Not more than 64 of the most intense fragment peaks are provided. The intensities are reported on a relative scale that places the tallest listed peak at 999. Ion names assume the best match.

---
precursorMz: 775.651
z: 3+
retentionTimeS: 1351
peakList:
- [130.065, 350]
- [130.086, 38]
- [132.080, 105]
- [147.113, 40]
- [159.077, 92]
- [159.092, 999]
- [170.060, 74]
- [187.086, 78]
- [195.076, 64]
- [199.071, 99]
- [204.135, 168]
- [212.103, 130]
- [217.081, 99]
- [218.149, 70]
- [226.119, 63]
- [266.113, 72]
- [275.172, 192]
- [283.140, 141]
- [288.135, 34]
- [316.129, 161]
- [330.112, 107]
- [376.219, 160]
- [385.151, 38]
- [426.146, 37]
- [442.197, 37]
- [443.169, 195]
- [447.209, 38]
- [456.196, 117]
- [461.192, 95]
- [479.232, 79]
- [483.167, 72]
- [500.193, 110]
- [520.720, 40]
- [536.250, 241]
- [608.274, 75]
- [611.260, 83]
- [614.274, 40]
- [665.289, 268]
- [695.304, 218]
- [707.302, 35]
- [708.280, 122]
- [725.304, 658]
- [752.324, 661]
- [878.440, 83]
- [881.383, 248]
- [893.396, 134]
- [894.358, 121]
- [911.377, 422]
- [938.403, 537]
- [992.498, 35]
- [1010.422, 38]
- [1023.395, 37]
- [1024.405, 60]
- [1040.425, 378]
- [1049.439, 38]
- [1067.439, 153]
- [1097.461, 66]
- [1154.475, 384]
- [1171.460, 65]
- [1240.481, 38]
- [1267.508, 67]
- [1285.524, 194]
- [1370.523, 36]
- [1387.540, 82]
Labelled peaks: 204.14 = y_1 +K[Carbamidomethyl], 275.17 = y_2 +A, 376.22 = y_3 +T, 536.25 = y_4 +C[Carbamidomethyl], 665.29 = y_5 +E, 752.32 = y_6 +S, 938.40 = y_7 +W, 1067.44 = y_8 +E, 1154.48 = y_9 +S, 1285.52 = y_10 +M, 212.10 = b_2 +NP, 283.14 = b_3 +A, 443.17 = b_4 +C[Carbamidomethyl], 500.19 = b_5 +G, 725.30 = b_7 +PQ, 911.38 = b_8 +W, 1040.43 = b_9 +E, 1171.46 = b_10 +M, 1387.54 = b_12 +SE, 461.19 = y_7-17^2+, 1049.44 = y_8-18, 1267.51 = y_10-18, 195.08 = b_2-17, 266.11 = b_3-17, 426.15 = b_4-17, 483.17 = b_5-17, 708.28 = b_7-17, 894.36 = b_8-17, 1023.40 = b_9-17, 1240.48 = b_11-18, 1370.52 = b_12-17, 199.07 = int SE-18, 217.08 = int SE, 226.12 = int PQ, 288.14 = int WE-28, 316.13 = int WE, 611.26 = int PAC[Carbamidomethyl]GPQ, 159.09 = imm W
Interpretation: NPAC[Carbamidomethyl]GPQWEMSEWSEC[Carbamidomethyl]TAK[Carbamidomethyl] (0.65)

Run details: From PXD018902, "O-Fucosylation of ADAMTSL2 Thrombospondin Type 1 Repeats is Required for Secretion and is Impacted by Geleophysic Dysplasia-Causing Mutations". This one is from Mus musculus. Conditions of this sample: strain: HEK293T (expression host); material: purified recombinant ADAMTSL2-Myc-6xHis protein. The protein sample was treated with trypsin for digestion. MS2 spectra: HCD, acquired on Q Exactive.